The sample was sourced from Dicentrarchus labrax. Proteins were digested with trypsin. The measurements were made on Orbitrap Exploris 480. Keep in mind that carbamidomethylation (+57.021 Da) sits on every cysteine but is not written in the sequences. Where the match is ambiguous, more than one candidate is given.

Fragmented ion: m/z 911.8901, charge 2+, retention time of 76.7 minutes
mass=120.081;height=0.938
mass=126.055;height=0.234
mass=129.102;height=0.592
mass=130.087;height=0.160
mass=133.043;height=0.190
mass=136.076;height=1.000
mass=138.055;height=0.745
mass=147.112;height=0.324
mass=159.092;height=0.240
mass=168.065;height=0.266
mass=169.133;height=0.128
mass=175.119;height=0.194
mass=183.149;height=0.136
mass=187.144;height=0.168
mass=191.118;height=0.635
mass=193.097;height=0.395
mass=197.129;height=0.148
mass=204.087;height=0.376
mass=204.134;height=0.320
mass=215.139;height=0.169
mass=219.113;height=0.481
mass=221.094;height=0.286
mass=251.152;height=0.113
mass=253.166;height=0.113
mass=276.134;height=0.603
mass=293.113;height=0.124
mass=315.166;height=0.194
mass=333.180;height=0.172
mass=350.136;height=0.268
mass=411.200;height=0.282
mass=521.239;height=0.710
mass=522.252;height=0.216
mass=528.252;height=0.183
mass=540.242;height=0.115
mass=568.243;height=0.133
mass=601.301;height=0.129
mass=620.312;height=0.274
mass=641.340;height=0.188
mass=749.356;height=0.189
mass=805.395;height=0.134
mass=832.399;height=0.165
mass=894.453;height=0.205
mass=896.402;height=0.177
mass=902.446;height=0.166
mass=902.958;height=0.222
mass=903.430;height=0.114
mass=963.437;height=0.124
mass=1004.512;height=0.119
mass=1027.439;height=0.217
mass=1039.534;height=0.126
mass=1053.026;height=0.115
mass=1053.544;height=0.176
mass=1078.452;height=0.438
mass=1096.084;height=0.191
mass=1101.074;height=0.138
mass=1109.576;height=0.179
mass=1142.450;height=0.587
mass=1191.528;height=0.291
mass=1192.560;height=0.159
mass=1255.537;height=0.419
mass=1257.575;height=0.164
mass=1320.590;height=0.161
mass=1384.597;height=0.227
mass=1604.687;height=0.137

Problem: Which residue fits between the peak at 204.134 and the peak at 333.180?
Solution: Difference 129.046, in line with glutamate (E) (residue mass 129.043).

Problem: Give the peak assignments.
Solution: 120.081 immonium F, 129.102 y1-H2O, 130.087 y1-NH3, 136.076 immonium Y, 147.112 y1, 191.118 a2, 193.097 int. GY-CO, 204.134 y2, 219.113 b2, 221.094 int. GY, 276.134 b3, 293.113 int. YE, 315.166 y3-H2O, 333.180 y3, 350.136 int. GYE, 521.239 y5, 568.243 b5, 620.312 y6, 749.356 y7, 896.402 y8, 963.437 y9-CH4SO, 1027.439 y9, 1142.450 y10, 1255.537 y11, 1320.590 y12-CH4SO, 1384.597 y12, 1604.687 y14

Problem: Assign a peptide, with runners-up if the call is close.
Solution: AFGYEIDMM[Oxidation]EVGMEGK (85%) or AFGYEIDM[Oxidation]MEVGMEGK (10%)
The site of the modification is ambiguous.

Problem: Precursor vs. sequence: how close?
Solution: The mass error is +1.8 ppm, as the calculated m/z is 911.8884.

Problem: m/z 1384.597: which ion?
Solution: m/z 1384.597: y12, the last 12 residues (EIDMMEVGMEGK), charge 1+.